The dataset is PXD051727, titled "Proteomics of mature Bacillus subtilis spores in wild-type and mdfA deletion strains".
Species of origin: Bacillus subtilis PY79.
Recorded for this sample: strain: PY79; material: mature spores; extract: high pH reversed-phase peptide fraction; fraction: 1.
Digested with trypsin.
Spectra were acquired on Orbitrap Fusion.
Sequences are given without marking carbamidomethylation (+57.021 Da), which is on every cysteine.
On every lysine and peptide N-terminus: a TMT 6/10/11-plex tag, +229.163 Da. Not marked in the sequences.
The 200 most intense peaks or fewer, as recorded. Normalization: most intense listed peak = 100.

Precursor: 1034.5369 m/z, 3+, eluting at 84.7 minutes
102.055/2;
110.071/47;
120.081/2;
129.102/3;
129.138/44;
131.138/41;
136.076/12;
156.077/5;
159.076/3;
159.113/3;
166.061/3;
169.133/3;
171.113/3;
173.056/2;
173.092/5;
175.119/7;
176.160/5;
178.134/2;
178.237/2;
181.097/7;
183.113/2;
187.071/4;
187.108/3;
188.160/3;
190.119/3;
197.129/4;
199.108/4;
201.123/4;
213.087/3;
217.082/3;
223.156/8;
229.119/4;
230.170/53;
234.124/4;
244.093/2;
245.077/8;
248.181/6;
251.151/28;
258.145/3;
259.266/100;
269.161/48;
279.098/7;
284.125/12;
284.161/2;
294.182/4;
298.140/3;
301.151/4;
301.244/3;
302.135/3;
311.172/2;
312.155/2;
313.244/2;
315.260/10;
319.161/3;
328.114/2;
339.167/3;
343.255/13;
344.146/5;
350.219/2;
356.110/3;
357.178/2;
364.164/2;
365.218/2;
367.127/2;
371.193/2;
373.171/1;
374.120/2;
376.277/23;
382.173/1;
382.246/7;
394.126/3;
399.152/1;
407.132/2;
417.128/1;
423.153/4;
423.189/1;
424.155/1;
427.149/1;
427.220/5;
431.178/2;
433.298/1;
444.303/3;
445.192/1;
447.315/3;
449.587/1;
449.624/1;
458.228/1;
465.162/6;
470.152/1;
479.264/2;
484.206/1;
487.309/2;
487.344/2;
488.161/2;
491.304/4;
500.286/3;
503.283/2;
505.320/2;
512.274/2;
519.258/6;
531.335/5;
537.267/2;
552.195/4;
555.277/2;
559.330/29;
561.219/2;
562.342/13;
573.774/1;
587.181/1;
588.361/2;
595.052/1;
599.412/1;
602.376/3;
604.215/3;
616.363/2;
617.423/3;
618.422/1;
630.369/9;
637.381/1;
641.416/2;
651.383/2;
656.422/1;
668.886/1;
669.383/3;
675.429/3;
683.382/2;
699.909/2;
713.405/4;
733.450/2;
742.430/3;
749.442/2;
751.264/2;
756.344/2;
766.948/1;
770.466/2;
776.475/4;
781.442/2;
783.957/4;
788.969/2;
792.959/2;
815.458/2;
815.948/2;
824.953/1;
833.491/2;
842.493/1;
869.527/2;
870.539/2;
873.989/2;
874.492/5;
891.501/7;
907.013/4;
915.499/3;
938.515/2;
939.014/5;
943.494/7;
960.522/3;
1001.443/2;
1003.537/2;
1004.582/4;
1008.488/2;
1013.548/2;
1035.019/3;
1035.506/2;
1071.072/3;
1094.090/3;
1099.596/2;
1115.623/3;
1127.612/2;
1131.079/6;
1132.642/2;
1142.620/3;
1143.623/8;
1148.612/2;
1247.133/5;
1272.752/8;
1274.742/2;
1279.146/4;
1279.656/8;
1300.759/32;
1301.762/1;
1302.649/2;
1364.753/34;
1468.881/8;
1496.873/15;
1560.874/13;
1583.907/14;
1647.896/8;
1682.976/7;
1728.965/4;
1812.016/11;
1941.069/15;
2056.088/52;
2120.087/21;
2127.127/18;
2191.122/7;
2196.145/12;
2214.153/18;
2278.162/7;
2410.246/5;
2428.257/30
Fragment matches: 269.161 y2; 382.246 y3; 343.255 b1; 444.303 b2; 559.330 b3; 630.369 b4; 1364.753 b8; 1560.874 b10; 1647.896 b11; 873.989 b12^2+; 938.515 b13^2+; 2120.087 b15; 2191.122 b16; 2278.162 b17; 251.151 y2-H2O; 713.405 b5-CH4SO; 943.494 b7-CH4SO; 1300.759 b8-CH4SO; 1496.873 b10-CH4SO; 1583.907 b11-CH4SO; 815.458 b11-H2O^2+; 815.948 b11-NH3^2+; 1682.976 b12-CH4SO; 1728.965 b12-H2O; 1812.016 b13-CH4SO; 1941.069 b14-CH4SO; 2056.088 b15-CH4SO; 2127.127 b16-CH4SO; 2214.153 b17-CH4SO; 1131.079 b17-NH3^2+; 2428.257 b19-CH4SO; 1302.649 b20-NH3^2+; 315.260 a1; 531.335 a3; 602.376 a4; 258.145 internal-ASV; 284.125 internal-SVD-H2O; 284.161 internal-PVS; 302.135 internal-SVD; 344.146 internal-VDE; 350.219 internal-VLH; 356.110 internal-EED-H2O; 373.171 internal-DASV; 374.120 internal-EED; 431.178 internal-SVDE; 445.192 internal-SVEE; 479.264 internal-EVLH; 512.274 internal-PVSVE; 588.361 internal-TEK; 641.416 internal-KPVS; 102.055 imm. E; 110.071 imm. H; 230.170 tag ion; 129.138 reporter; 131.138 reporter; 1301.762 b8-CH4SO iso1
Candidate peptides:
- ITDAM(ox)TEKPVSVEEDASVDEVLHL | near certain, 98%
Mods: oxidation on M5 | Precursor error: -0.1 ppm | Explained intensity: 55% | Cleavages seen: 14 of 23 | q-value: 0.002 | From protein: Uncharacterized protein YlbB (ylbB, O34682) | Taxon: Bacillus subtilis | Precursor neutral mass: 3100.589 Da | Order not shown by the fragments: M5-K8, P9-V10, E14-D15, V18-V21, H23-L24